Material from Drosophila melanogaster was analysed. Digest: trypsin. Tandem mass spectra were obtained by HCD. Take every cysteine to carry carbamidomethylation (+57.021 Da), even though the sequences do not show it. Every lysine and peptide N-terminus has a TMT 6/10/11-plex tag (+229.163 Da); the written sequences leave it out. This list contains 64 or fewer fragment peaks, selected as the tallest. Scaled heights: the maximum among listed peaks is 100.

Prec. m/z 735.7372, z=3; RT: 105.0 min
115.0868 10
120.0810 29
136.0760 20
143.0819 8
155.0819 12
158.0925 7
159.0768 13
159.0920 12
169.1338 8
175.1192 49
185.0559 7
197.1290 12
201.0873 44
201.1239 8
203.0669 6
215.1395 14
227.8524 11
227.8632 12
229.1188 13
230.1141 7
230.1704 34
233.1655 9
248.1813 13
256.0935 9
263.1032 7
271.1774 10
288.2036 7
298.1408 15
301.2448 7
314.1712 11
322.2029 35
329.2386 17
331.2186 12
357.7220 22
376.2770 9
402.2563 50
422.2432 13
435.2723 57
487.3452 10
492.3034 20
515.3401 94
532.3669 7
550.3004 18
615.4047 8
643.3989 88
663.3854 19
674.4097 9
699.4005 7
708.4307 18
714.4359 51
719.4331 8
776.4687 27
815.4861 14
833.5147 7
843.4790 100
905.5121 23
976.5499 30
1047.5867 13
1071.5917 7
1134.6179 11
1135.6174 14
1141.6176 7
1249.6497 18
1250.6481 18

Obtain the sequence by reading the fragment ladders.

Precursor neutral mass is 2204.190 Da (m/z 735.7372, charge state 3+).

y series, reading in from the C-terminus, initial value water plus a proton (19.018):
y1 175.1192: +156.1014 = R
y2 288.2036: +113.0844 = L/I
y3 435.2723: +147.0687 = F
y4 550.3004: +115.0281 = D
y5 663.3854: +113.0850 = L/I
y6 776.4687: +113.0833 = L/I
y7 905.5121: +129.0434 = E
y8 976.5499: +71.0378 = A
y9 1047.5867: +71.0368 = A
y10 1134.6179: +87.0312 = S
y11 1249.6497: +115.0318 = D
Whole peptide (MH+) minus the last y ion: 955.55 = residues not identified by this step

b ladder as read from the N-terminus, with a proton (1.007) as the base:
b1 331.2186: +330.2113 = T with the terminal +229.16
b2 402.2563: +71.0377 = A
b3 515.3401: +113.0838 = L/I
b4 643.3989: +128.0588 = Q
b5 714.4359: +71.0370 = A
b6 843.4790: +129.0431 = E
b8 1071.5917: +228.1127 = possibly D + L/I, or E + V, or M + P (order not shown)

Across the two ladders, b 843.4790 to the complement of y 1249.6497: 113.08 = L/I

TAIQAEIDSAAELIDFIR is the matched peptide, and its calculated mass is 2204.189 Da. These steps cannot tell L from I.

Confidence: 99%
Assigned peaks:
  843.4790 b6
  515.3401 b3
  643.3989 b4
  435.2723 y3
  714.4359 b5
  402.2563 b2
  175.1192 y1
  201.0873 int(AE)
  230.1704 intact tag
  976.5499 y8
  120.0810 immonium F
  776.4687 y6
  905.5121 y7
  663.3854 y5
  1250.6481 y11 M+1
  1249.6497 y11
  550.3004 y4
  815.4861 a6
  1135.6174 y10 M+1
  159.0768 int(SA)
  229.1188 int(ID)
  1047.5867 y9
  331.2186 b1
  1134.6179 y10
  314.1712 int(AEI)
  115.0868 int(AA-CO)
  487.3452 a3
  271.1774 y2-NH3
  201.1239 int(ID-CO)
  143.0819 int(AA)
  615.4047 a4
  288.2036 y2
  230.1141 int(SAA)
  263.1032 int(DF)
  158.0925 y1-NH3
  185.0559 int(DS-H2O)
  1071.5917 b8
  203.0669 int(DS)